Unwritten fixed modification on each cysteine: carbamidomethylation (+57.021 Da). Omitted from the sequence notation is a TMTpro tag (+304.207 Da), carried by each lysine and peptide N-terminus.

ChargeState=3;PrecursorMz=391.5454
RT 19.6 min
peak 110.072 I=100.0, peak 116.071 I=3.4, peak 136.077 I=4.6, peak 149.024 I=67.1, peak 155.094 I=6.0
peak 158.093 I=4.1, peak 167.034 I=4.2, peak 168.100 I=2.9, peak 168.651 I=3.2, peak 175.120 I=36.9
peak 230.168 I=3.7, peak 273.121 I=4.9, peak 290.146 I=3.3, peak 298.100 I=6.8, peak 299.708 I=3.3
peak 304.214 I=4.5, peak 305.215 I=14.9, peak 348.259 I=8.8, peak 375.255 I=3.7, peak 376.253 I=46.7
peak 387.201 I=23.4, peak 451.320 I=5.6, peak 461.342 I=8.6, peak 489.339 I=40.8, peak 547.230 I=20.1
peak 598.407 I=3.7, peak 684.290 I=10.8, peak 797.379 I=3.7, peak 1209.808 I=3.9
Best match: ALHCPDR (99%)
PTMs: only the fixed ones
Formula: C43[13C]7H82N14[15N]2O14S
Precursor mass error: +4.3 ppm
Matched intensity: 74%
Backbone bonds with an ion: 6 of 6
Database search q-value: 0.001
Protein: Family with sequence similarity 98, member C (Fam98c, E9PYD1)
Residues: 80-86
Taxon: Mus musculus
Order not shown by the fragments: none
Fragment matches: y1 175.120; y2 290.146; y3 387.201; y4 547.230; y5 684.290; y6 797.379; b1 376.253; b2 489.339; y1-NH3 158.093; y2-NH3 273.121; a1 348.259; a2 461.342; a3 598.407; int. HC 298.100; immonium H 110.072; tag ion 305.215

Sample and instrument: Sampled organism(s): Mus musculus. Recorded for this sample: material: medial prefrontal cortex. Protein cleavage by trypsin. Analysis was carried out on Orbitrap Fusion Lumos.